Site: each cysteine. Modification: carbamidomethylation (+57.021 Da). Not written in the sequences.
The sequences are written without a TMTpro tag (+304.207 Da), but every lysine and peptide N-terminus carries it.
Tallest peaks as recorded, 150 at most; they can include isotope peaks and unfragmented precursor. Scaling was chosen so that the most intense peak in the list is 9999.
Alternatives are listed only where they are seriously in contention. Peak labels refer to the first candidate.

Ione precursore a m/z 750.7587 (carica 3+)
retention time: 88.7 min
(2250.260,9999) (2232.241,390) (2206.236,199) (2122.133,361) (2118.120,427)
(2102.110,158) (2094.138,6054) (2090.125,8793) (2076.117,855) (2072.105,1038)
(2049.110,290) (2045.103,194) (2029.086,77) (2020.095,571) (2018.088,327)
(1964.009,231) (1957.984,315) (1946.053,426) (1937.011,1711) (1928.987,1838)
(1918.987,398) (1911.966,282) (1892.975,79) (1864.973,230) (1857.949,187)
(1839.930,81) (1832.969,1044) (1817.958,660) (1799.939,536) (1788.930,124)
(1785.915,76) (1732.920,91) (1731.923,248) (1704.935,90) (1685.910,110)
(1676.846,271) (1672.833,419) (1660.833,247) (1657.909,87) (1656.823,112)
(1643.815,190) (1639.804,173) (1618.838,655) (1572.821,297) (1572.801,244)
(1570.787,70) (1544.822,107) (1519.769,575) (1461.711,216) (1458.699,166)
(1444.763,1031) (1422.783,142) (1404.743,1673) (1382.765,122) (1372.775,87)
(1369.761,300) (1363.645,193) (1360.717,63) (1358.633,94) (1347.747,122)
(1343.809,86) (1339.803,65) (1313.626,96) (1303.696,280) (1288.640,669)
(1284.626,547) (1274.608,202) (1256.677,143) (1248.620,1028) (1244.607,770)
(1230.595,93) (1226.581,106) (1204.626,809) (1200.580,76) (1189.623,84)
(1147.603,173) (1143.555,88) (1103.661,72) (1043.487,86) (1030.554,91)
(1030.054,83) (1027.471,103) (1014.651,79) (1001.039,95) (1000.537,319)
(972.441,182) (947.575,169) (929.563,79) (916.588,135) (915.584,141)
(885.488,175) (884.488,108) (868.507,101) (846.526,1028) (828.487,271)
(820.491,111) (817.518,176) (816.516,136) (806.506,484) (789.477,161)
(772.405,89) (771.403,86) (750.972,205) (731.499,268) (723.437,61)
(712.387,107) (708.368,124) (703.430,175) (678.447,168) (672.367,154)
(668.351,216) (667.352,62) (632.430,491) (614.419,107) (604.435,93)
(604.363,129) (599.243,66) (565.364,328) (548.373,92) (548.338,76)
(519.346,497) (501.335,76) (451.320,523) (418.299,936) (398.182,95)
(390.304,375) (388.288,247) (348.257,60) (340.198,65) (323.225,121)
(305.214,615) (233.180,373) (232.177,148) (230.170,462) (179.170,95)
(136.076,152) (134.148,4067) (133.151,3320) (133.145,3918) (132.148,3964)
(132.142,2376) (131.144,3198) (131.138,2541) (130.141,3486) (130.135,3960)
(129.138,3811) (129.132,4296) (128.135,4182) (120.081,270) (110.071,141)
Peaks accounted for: y1 +K at 451.320, y2 +N at 565.364, y3 +I at 678.447, y4 +Q at 806.506, y6 +GD(na) at 1000.537, y7 +F at 1147.603, y8 +G at 1204.626, y9 +V at 1303.696, y10 +T at 1404.743, y11 +D at 1519.769, y12 +V at 1618.838, y13 +I at 1731.923, y14 +T at 1832.969, b1 +L at 418.299, b2 +T at 519.346, b3 +I at 632.430, b4 +V at 731.499, b5 +D at 846.526, b6 +T at 947.575, b8 +VG at 1103.661, b11 +FGD(na) at 1444.763, b12 +Q at 1572.821, b13 +I at 1685.910, b14 +N at 1799.939, y2-NH3 at 548.338, y4-NH3 at 789.477, b2-H2O at 501.335, b3-H2O at 614.419, b6-H2O at 929.563, a1 at 390.304, a3 at 604.435, a12 at 1544.822, a13 at 1657.909, precursor at 2250.260, F immonium at 120.081, whole tag at 305.214, tag reporter at 128.135, tag reporter at 129.132, tag reporter at 129.138, tag reporter at 130.135, tag reporter at 130.141, tag reporter at 131.138, tag reporter at 131.144, tag reporter at 132.142, tag reporter at 132.148, tag reporter at 133.145, tag reporter at 133.151, tag reporter at 134.148, y13 isotope at 1732.920
Match: LTIVDTVGFGDQINK, carrying a sodium ion in place of a proton (+21.982 Da) at an undetermined site, probability 0.90
Source protein: Septin-11 (Septin11, B3GNI6); Location: 96-110; Organism: Rattus norvegicus; Observed mass: 2249.254 Da

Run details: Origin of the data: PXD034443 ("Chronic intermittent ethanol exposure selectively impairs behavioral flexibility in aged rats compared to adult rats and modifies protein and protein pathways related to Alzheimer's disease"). Sample species: Rattus norvegicus. The sample: material: hippocampus; time: aged (70 weeks old at start); tmt mix: ethanol gavage and water gavage rats; fraction: 9. Digestion enzyme: trypsin. Analysis was carried out on Q Exactive HF.